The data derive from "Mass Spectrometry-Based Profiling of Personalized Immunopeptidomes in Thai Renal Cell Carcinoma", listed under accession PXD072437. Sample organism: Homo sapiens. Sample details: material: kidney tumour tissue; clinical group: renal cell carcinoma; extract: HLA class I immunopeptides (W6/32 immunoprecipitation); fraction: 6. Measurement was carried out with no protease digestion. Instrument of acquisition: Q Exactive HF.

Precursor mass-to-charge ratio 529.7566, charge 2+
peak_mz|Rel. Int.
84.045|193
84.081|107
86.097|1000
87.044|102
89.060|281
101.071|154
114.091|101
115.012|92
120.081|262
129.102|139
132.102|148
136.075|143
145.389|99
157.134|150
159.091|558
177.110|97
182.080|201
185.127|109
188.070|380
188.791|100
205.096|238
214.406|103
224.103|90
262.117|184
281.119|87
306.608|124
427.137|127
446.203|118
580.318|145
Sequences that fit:
#1 LAWQNPSGW (99%)
PTMs: none | Elemental formula: C50H67N13O13 | Calculated mass: 1057.4981 Da | Precursor error: +0.5 ppm | Explained intensity: 48% | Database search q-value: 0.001 | Protein: Melanoma-associated antigen D1 (MAGED1, Q9Y5V3) | Organism: Homo sapiens
Annotated peaks: L/I immonium = 86.10, W immonium = 159.09, y1 = 205.10, Q-NH3 immonium = 84.05, y2 = 262.12, Q immonium = 101.07, a2 = 157.13, y4 = 446.20, b2 = 185.13